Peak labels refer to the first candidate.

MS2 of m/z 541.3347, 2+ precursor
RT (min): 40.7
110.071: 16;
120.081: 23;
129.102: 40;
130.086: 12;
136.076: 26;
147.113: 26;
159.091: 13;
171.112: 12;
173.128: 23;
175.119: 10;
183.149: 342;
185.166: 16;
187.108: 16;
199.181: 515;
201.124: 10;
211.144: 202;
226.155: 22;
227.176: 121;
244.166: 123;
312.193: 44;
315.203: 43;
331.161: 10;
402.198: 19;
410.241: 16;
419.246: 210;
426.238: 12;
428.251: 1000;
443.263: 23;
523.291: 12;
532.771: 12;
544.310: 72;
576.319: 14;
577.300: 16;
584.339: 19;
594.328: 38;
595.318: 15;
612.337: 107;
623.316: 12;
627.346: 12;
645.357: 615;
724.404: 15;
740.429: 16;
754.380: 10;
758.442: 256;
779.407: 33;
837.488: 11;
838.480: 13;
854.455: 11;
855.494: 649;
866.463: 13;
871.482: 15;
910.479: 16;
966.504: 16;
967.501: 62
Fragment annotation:
- y1-18, 129.102
- y1-17, 130.086
- y1, 147.113
- int. IP-28, 183.149
- a2, 199.181
- int. IP, 211.144
- y2-18, 226.155
- b2, 227.176
- y2, 244.166
- int. PLT, 312.193
- y3, 315.203
- int. TTQ, 331.161
- int. TTQA, 402.198
- y8-18(2+), 419.246
- y4-17, 426.238
- y8(2+), 428.251
- y4, 443.263
- y5, 544.310
- int. PLTTQA, 612.337
- y6-18, 627.346
- y6, 645.357
- y7-18, 740.429
- y7, 758.442
- y8-18, 837.488
- y8, 855.494
Suggested sequence: LIPLTTQAPK, probability 99%
PTMs: none
Formula: C50H88N12O14
Calculated monoisotopic mass: 1080.6543 Da
Error: +0.5 ppm
Intensity explained: 90%
Backbone bonds with an ion: 8 of 9
Protein match: Collagen alpha-1(XII) chain (Col12a1, Q60847)
Neutral mass: 1080.655 Da

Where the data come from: Taxonomy: Mus musculus. Cleaved with trypsin. The spectra come from Orbitrap Exploris 480, and fragmentation was by HCD.